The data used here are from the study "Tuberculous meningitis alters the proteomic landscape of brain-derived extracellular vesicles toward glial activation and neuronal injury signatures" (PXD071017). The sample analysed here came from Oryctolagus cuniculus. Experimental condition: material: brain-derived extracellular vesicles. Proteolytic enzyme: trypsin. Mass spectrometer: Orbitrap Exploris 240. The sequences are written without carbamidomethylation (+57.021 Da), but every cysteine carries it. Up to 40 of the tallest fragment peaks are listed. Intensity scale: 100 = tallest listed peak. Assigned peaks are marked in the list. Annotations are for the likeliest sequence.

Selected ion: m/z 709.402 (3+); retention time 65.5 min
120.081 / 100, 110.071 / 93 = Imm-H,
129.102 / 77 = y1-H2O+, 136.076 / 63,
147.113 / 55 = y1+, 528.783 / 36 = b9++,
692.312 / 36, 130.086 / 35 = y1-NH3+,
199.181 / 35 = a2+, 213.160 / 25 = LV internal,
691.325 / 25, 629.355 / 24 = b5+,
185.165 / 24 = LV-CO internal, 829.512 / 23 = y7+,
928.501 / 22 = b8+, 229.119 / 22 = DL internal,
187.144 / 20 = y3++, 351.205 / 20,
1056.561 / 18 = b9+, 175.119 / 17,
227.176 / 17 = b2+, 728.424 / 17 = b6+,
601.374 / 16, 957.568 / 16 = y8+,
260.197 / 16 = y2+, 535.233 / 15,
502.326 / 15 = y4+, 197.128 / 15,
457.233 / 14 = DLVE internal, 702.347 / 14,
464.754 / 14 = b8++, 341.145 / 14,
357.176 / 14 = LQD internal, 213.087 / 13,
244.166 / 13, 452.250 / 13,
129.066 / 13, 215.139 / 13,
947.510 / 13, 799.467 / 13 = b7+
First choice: LLQHHVAEQLQDLVEILK
Match probability: 99%
Lower-ranked matches: -
Modified residues: none | Calculated monoisotopic mass: 2125.1895 Da | Precursor neutral mass: 2125.184 Da